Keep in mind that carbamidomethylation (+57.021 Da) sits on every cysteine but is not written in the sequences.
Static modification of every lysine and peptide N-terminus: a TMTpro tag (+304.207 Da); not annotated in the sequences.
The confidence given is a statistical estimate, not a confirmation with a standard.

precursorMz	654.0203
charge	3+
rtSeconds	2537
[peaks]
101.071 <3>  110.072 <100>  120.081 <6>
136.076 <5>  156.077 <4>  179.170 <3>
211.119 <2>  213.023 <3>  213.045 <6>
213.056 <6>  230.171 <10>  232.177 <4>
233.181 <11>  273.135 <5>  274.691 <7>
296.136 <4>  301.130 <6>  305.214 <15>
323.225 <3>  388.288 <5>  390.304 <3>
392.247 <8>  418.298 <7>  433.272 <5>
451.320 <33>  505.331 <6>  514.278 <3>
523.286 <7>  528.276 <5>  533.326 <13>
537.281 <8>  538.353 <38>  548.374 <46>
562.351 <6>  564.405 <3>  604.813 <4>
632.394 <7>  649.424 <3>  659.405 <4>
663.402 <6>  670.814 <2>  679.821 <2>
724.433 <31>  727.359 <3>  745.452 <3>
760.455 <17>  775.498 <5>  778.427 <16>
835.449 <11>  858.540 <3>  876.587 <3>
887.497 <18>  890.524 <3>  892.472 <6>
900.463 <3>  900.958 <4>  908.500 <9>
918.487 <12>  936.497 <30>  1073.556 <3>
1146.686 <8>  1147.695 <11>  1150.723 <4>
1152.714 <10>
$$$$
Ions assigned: 451.320 y1 +K, 538.353 y2 +S, 724.433 y3 +W, 887.497 y4 +Y, 392.247 b1 +S, 505.331 b2 +L, 562.351 b3 +G, 663.402 b4 +T, 778.427 b5 +D, 835.449 b6 +G, 936.497 b7 +T, 1073.556 b8 +H, 537.281 b8(2+), 918.487 b7-H2O, 528.276 b8-H2O(2+), 908.500 a7, 273.135 internal HY-CO, 296.136 internal GTH, 301.130 internal HY, 110.072 immonium H, 136.076 immonium Y, 305.214 intact tag
Sequence: SLGTDGTHYWSK - 99%
PTMs: only the fixed ones
Molecular formula: C76[13C]14H136N18[15N]4O26
Error: +2.2 ppm
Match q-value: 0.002
From protein: Dihydropyrimidinase-related protein 1 (CRMP1, Q14194)
Taxon: Homo sapiens
Cleavage: one end was not made by the enzyme

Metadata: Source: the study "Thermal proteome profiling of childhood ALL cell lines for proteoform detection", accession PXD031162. Species of origin: Homo sapiens. The sample: material: cells; health: childhood B cell precursor acute lymphoblastic leukemia; extract: soluble protein after heat treatment; fraction: 55. Proteolytic enzyme: trypsin. How were the spectra acquired? On Q Exactive HF, using HCD.